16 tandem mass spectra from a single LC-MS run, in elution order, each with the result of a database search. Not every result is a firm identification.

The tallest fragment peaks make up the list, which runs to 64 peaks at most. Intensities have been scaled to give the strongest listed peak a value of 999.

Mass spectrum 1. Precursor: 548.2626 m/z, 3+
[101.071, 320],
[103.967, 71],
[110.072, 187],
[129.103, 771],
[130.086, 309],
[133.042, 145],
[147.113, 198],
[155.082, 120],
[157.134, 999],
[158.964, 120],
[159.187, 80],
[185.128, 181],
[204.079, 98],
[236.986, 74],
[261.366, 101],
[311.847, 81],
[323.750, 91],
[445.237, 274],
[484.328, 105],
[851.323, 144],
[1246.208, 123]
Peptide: not identified
Precursor neutral mass: 1641.766 Da

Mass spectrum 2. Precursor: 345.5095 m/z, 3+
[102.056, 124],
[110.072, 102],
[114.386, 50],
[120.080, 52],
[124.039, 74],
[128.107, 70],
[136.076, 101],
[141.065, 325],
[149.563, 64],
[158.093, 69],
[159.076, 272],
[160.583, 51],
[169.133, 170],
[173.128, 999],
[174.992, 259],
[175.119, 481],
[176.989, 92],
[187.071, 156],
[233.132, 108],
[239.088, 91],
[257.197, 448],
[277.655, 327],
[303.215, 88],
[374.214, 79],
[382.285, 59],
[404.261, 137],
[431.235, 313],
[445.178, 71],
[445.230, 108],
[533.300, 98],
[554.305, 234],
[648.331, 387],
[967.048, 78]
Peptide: SLGEDETKR (prob. 0.95)
Monoisotopic mass: 1033.5040 Da; Precursor neutral mass: 1033.507 Da
Ion assignments: immonium E 102.056, y1-NH3 158.093, a2 173.128, y1 175.119, y2 303.215, y3 404.261, y4 533.300, y5 648.331

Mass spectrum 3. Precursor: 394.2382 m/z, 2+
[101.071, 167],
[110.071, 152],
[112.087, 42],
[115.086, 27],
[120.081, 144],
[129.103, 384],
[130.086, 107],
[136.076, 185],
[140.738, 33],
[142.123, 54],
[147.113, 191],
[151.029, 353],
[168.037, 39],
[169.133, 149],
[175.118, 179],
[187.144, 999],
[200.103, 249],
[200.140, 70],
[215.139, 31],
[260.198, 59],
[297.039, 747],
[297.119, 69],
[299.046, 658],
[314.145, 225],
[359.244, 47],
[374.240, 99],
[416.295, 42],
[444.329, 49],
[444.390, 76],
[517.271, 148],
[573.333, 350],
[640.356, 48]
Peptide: TIAQNLK (prob. 0.55)
Precursor neutral mass: 786.462 Da
Ion assignments: immonium Q 101.071, y1-H2O 129.103, y1-NH3 130.086, y1 147.113, a2 187.144, b2 215.139, y2 260.198, int(AQN) 314.145, y3 374.240, y5 573.333

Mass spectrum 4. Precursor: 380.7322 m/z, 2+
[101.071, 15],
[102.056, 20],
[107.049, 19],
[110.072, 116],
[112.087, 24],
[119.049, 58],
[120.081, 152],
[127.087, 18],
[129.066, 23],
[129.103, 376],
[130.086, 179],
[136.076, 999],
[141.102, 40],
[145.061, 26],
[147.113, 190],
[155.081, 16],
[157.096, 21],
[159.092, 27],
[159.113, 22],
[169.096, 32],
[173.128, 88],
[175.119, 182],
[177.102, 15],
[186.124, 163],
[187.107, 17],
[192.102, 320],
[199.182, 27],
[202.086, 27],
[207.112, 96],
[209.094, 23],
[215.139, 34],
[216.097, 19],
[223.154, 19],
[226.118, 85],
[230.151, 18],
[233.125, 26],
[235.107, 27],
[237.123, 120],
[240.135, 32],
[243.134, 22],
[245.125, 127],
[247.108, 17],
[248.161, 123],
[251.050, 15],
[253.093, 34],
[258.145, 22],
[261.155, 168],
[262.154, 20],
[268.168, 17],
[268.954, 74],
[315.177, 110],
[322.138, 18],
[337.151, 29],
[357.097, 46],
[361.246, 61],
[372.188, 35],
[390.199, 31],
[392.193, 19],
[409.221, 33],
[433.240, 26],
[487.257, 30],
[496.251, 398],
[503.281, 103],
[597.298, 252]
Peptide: none found
Precursor neutral mass: 759.450 Da

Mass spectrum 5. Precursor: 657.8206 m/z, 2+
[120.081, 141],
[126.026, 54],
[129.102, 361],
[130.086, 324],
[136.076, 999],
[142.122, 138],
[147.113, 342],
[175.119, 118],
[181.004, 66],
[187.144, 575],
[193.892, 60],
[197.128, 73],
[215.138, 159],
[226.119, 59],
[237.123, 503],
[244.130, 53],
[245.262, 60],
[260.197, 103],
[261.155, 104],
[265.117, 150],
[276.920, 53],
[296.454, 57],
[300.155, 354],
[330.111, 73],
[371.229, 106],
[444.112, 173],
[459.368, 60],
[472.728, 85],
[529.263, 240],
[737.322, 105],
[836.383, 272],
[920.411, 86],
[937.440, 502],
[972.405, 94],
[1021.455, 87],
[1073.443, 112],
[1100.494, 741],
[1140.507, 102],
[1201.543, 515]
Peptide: no reliable match
Precursor neutral mass: 1313.627 Da

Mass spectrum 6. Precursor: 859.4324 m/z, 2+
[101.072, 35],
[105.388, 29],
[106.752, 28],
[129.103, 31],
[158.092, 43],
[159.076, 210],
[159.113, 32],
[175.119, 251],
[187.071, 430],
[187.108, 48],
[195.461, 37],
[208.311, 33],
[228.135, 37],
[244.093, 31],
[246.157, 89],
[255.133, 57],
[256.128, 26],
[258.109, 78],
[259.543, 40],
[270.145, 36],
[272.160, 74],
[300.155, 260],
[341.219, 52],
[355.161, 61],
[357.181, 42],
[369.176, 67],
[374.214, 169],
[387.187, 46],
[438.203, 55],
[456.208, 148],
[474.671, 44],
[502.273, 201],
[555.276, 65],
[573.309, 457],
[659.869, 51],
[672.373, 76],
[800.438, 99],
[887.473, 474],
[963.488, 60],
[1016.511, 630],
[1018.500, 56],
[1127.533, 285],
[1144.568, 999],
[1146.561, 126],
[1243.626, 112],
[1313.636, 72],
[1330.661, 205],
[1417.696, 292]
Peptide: no peptide assigned
Precursor neutral mass: 1716.850 Da

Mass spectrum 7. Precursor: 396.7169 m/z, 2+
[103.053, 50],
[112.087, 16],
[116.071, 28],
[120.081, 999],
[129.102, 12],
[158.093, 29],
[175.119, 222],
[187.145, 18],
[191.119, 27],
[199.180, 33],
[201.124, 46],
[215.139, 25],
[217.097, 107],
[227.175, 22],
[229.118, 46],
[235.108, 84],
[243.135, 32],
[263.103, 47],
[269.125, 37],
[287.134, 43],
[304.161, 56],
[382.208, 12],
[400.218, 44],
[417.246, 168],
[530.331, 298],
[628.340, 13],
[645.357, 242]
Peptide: unidentified
Precursor neutral mass: 791.419 Da

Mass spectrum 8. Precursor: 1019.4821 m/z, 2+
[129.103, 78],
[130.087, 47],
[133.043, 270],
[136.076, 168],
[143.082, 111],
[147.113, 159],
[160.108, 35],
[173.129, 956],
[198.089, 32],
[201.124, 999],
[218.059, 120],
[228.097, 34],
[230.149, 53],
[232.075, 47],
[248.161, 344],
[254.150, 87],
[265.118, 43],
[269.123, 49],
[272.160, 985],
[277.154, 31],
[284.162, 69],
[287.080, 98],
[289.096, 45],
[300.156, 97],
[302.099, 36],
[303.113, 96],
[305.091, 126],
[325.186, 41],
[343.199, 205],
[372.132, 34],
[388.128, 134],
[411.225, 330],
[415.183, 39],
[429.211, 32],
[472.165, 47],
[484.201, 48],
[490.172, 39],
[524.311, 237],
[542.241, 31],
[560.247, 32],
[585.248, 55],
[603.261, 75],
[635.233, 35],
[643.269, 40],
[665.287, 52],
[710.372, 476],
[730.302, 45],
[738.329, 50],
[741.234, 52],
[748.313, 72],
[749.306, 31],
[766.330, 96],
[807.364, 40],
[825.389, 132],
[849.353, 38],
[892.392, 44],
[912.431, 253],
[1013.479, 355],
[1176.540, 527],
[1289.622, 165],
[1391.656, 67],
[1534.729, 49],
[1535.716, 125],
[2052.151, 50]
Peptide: unassigned
Precursor neutral mass: 2036.950 Da
Part of the spectrum fits: SIAAC[Carbamidomethyl]GSTLYTSDGELYTK/2 at m/z 1018.98, with y1 147.113, b2 201.124, y2 248.161, b3 272.160, b4 343.199, y3 411.225, y4 524.311, b6 560.247, y6 710.372, y8 912.431, y9 1013.479, y10 1176.540, y11 1289.622, y14 1534.729

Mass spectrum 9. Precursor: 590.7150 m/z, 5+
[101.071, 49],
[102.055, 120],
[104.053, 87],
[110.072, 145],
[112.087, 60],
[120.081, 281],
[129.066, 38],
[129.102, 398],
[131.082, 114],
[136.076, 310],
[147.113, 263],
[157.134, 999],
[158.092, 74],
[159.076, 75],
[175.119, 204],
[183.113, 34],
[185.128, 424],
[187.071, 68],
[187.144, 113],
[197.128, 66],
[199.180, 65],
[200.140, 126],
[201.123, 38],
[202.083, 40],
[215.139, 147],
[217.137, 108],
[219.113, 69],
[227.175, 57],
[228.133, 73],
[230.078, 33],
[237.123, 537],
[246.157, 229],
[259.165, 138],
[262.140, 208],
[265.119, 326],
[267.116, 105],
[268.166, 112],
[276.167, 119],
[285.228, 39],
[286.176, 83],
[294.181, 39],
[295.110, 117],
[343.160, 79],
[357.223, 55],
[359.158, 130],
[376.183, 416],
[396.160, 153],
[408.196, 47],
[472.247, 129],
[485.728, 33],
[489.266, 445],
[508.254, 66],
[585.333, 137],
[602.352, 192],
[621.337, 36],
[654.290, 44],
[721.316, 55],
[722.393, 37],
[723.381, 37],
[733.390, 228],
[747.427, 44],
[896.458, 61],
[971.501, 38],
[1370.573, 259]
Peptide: no confident match
Precursor neutral mass: 2948.539 Da
Part of the spectrum fits: ALTYMLLNDK/2 at m/z 591.32, with y1 147.113, b2 185.128, y2 262.140, b3 286.176, y3 376.183, y4 489.266, y5 602.352, y6 733.390, y7 896.458

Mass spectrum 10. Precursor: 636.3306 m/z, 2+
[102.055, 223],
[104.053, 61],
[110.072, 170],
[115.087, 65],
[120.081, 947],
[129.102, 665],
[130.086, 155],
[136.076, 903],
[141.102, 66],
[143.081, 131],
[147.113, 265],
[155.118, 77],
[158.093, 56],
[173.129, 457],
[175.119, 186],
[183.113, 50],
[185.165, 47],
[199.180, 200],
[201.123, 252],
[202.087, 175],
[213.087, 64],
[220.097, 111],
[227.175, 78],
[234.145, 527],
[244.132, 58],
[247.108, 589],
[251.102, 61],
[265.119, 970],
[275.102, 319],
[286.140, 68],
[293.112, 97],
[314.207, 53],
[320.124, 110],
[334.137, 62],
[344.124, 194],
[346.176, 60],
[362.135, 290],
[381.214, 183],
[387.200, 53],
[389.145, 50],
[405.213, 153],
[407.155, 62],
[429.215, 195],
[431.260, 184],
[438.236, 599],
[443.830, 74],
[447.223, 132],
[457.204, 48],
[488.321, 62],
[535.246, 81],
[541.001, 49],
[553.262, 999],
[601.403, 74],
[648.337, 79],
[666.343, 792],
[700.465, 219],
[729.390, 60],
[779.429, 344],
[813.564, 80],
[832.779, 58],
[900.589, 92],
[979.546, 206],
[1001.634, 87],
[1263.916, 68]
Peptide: IISIYEEYNK (prob. 0.40)
Precursor neutral mass: 1270.647 Da
Ion assignments: immonium E 102.055, y1-H2O 129.102, y1-NH3 130.086, immonium Y 136.076, y1 147.113, a2 199.180, b2 227.175, y2-NH3 244.132, b3 314.207, int(EYN-H2O) 389.145, int(EYN) 407.155, y4-H2O 535.246, y4 553.262

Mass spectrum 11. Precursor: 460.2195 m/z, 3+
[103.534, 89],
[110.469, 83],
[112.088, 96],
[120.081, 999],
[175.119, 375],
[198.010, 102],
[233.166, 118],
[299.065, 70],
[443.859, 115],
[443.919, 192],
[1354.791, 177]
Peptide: unknown
Precursor neutral mass: 1377.637 Da

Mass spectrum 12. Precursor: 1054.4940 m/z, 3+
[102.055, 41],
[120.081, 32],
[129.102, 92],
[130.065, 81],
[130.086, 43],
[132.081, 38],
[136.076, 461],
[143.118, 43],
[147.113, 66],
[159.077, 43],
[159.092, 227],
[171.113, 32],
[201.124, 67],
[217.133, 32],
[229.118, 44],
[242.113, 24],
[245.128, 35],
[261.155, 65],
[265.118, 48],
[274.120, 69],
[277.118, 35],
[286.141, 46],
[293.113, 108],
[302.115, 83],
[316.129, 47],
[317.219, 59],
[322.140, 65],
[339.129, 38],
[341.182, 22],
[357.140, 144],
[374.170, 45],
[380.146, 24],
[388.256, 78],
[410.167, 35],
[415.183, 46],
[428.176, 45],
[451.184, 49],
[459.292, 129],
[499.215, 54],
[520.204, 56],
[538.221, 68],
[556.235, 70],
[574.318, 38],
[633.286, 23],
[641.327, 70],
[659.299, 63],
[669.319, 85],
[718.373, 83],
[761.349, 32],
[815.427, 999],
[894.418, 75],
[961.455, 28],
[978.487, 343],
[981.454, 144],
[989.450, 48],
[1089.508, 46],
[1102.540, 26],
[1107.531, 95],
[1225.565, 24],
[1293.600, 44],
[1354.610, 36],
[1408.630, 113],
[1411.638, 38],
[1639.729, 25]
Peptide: SAYESLKDSPFEGLDIDWEYPGSDAAGIK via the M+1 peak (prob. 0.90)
Monoisotopic mass: 3159.4561 Da; Precursor neutral mass: 3160.460 Da (M+1 peak)
Ion assignments: immonium E 102.055, immonium F 120.081, y1-H2O 129.102, y1-NH3 130.086, immonium Y 136.076, int(GL-CO) 143.118, y1 147.113, b2 159.077, immonium W 159.092, int(GL) 171.113, int(SL) 201.124, int(PF-CO) 217.133, int(LD) 229.118, int(PGS) 242.113, int(PF) 245.128, int(YE-CO) 265.118, int(DW-CO) 274.120, int(FE) 277.118, int(GLD) 286.141, int(YE) 293.113, int(DW) 302.115, int(WE) 316.129, y3 317.219, b3 322.140, int(PGSD) 357.140, int(PFE) 374.170, int(YES) 380.146, y4 388.256, int(EGLD) 415.183, int(PGSDA) 428.176, b4 451.184, y5 459.292, int(PGSDAA) 499.215, b5-H2O 520.204, b5 538.221, y6 574.318, b6-H2O 633.286, int(PFEGLD) 659.299, y8 718.373, y9 815.427, b8 894.418, y10-NH3 961.455, y10 978.487, b9 981.454, y11-H2O 1089.508, y11 1107.531, b11 1225.565, y12 1293.600, b12 1354.610, y13 1408.630, b13 1411.638

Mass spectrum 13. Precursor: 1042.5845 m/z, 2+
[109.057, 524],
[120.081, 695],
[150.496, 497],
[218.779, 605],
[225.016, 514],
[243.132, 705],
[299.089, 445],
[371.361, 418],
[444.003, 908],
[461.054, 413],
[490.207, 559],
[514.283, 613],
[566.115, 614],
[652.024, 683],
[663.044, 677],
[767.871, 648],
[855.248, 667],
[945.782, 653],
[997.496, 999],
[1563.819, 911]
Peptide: no confident match
Precursor neutral mass: 2083.154 Da

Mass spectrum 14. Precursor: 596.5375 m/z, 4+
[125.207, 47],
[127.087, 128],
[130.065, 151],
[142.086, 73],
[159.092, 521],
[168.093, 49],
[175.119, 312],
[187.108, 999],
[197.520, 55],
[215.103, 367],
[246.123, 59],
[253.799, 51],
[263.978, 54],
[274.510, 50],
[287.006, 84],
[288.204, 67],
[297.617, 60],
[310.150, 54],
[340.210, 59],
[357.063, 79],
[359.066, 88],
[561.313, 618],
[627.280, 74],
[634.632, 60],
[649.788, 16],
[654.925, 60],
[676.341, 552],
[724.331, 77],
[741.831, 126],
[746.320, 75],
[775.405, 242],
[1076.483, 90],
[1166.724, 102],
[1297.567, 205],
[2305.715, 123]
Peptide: unassigned
Precursor neutral mass: 2382.121 Da

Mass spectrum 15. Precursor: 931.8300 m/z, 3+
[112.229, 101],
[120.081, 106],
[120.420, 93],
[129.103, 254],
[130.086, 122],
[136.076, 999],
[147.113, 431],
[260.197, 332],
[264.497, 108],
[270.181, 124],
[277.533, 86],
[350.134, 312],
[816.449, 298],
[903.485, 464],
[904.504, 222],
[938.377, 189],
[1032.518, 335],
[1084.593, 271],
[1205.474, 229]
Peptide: IGVVDFLAQGTIYADVVESGANGSAVIK (prob. 0.60)
Precursor neutral mass: 2792.468 Da
Ion assignments: immonium F 120.081, y1-H2O 129.103, y1-NH3 130.086, immonium Y 136.076, y1 147.113, y2 260.197, b3 270.181, int(YAD) 350.134, y9 816.449, y10 903.485, y11 1032.518

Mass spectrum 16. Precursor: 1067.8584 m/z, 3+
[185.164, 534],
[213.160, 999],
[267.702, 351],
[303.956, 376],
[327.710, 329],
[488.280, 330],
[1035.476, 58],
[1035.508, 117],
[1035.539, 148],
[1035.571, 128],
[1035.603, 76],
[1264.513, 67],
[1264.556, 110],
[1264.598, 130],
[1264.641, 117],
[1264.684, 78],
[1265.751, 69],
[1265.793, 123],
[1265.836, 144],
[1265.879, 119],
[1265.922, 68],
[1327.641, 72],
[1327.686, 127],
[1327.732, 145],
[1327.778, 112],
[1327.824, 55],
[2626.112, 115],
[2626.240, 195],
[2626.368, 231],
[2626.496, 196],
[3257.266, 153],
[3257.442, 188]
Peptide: no reliable match
Precursor neutral mass: 3200.553 Da

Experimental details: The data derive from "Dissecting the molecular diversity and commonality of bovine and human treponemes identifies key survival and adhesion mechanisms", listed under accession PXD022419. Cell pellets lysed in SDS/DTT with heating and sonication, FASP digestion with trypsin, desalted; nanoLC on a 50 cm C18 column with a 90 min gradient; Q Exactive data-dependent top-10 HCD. The sample: material: cell pellet. Proteolysis was carried out with trypsin. Spectra were acquired on Q Exactive.